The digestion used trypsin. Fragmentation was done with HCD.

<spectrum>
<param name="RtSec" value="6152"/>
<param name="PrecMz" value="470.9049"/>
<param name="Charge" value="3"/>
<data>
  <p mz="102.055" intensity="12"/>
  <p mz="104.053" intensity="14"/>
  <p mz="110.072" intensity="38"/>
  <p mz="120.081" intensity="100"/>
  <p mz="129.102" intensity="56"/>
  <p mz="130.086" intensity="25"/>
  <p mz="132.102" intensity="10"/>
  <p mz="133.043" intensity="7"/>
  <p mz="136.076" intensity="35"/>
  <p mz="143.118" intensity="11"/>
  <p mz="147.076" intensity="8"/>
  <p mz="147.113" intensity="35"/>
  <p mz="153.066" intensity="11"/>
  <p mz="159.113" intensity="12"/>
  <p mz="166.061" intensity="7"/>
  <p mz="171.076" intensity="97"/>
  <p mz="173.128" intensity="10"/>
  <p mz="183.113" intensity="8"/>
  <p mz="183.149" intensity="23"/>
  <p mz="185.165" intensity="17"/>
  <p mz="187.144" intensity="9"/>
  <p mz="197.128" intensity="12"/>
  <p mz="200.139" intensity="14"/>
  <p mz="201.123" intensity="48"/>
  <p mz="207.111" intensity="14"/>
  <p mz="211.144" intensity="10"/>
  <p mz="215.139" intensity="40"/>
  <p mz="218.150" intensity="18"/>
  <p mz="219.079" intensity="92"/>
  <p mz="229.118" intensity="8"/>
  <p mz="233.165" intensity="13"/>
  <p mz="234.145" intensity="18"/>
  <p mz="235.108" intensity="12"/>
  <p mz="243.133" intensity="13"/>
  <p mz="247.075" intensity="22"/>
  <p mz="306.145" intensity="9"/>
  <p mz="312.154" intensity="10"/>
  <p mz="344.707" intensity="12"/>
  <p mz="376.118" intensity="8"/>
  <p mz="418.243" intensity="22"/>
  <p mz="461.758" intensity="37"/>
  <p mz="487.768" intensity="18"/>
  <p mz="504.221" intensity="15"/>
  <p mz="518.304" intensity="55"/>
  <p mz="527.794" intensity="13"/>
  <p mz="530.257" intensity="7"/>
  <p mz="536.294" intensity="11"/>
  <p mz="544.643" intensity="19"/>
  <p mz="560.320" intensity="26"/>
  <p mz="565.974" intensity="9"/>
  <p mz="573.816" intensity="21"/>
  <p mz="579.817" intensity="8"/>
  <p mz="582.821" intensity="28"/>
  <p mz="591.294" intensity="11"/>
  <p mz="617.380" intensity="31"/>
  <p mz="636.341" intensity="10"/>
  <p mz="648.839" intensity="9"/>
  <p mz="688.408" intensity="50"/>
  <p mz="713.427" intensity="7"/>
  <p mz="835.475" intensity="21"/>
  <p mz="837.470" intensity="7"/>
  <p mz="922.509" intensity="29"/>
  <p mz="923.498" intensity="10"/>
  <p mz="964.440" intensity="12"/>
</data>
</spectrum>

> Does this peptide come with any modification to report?
Modifications to report: none.

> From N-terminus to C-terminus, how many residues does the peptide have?
The peptide is 12 residues long.

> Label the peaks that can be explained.
102.055: immonium E; 104.053: immonium M; 120.081: immonium F; 129.102: y1-H2O+; 130.086: y1-NH3+; 147.113: y1+; 173.128: int(LS-CO); 183.113: int(LS-H2O); 201.123: int(LS); 207.111: int(SF-CO); 215.139: int(EL-CO); 219.079: a2+; 234.145: y2+; 235.108: int(SF); 243.133: int(EL); 247.075: b2+; 306.145: int(SFA); 344.707: y6++; 376.118: b3+; 418.243: y7++; 461.758: y8++; 518.304: y4+; 573.816: y10-H2O++; 582.821: y10++; 688.408: y6+; 835.475: y7+; 922.509: y8+

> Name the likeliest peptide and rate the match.
DMELSFAVQRSK [firm, 99%]

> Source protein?
E3 ubiquitin-protein ligase makorin-1 (MKRN1, Q9UHC7), residues 266 to 277.

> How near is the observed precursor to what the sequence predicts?
Compared with the calculated m/z (470.9064), the error amounts to -3.1 ppm.

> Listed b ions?
b2 and b3.

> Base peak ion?
The peak at m/z 120.081 is the ion immonium F, which here means the immonium ion of phenylalanine.